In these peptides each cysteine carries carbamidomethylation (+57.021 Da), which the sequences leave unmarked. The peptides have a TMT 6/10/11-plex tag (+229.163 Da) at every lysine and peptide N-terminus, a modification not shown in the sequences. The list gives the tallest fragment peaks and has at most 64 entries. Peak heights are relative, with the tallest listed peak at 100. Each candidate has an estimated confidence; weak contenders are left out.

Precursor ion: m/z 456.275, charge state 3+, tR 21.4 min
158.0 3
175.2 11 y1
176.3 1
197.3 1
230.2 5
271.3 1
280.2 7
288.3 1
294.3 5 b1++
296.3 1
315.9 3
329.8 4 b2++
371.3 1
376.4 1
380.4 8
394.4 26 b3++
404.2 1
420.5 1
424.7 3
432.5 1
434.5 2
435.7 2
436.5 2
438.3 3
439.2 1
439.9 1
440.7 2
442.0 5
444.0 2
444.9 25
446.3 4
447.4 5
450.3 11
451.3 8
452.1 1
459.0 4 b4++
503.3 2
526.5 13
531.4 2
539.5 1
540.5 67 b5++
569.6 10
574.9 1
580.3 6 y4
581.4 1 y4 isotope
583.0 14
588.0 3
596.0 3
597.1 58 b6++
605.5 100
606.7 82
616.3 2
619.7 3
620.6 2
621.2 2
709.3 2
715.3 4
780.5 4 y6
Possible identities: {"KAEEYLR": "99%"}
Mods: only the fixed ones
Elemental formula: C56[13C]8H105N13[15N]2O17
Matched intensity: 34%
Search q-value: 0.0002
Source protein: Origin recognition complex subunit 6 (ORC6, Q9Y5N6)

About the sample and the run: This one is from Homo sapiens. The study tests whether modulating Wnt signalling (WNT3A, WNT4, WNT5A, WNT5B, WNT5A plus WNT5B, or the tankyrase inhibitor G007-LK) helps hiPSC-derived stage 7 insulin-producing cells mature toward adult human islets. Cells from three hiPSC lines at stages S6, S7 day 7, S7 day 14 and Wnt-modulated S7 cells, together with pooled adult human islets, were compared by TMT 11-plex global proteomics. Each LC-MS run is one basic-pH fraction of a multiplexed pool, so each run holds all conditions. The sample: run type: fraction series; material: hiPSC-derived pancreatic endocrine cells and adult pancreatic islets (mixed in TMT pool); extract: basic pH reversed-phase peptide fraction. The protein sample was treated with trypsin for digestion. The peptide ions were fragmented by CID; the mass spectrometer was Orbitrap Fusion. Fragments were measured at unit resolution, so match them within 0.5 m/z.